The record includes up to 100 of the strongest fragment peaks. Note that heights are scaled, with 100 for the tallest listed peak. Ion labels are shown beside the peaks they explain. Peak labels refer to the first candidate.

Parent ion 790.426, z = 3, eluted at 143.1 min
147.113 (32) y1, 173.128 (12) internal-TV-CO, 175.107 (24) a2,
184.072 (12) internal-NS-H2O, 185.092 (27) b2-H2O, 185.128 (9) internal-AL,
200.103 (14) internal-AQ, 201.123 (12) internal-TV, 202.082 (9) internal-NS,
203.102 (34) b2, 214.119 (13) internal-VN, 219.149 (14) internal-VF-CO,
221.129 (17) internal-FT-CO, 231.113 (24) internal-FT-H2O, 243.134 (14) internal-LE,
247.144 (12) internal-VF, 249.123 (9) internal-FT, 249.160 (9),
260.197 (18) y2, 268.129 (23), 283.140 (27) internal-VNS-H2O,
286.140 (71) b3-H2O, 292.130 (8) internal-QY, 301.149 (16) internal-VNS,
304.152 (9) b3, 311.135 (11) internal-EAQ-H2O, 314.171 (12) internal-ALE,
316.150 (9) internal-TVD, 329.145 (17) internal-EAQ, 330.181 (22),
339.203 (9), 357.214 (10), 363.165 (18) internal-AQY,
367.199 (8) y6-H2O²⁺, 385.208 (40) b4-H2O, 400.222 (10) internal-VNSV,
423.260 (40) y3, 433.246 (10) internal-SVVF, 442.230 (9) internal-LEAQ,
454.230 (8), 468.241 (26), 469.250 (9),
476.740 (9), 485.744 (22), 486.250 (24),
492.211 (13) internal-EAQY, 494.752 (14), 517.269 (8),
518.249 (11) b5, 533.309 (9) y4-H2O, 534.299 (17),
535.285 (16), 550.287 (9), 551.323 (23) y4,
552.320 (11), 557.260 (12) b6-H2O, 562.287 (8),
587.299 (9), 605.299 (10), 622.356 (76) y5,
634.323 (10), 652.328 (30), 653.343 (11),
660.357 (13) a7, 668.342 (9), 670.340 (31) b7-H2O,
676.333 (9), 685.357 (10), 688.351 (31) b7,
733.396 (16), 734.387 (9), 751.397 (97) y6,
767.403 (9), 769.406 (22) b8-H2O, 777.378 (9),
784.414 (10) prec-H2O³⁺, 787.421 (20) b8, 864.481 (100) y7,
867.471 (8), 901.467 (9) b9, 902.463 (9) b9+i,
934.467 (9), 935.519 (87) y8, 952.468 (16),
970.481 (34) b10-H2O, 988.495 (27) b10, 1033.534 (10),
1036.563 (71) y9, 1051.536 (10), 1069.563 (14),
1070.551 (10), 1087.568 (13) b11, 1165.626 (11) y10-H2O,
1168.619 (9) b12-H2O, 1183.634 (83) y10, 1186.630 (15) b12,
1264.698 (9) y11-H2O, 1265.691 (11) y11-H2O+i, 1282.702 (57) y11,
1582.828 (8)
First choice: TTTVDGIVNSVVFTALEAQYIK, probability 99%
Mods: none
Molecular formula: C107H173N25O35
Theoretical neutral mass: 2368.2526 Da
Intensity explained: 76%
Cleavages seen: 18 of 21
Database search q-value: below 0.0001
Protein's organism: Bdellovibrio bacteriovorus

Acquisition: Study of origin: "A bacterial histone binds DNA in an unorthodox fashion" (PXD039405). Experimental condition: organism: Bdellovibrio bacteriovorus; material: cells; extract: whole cell extract; method: Q Exactive, HCD, 120 min gradient. Digestion: trypsin. Fragmentation technique: HCD.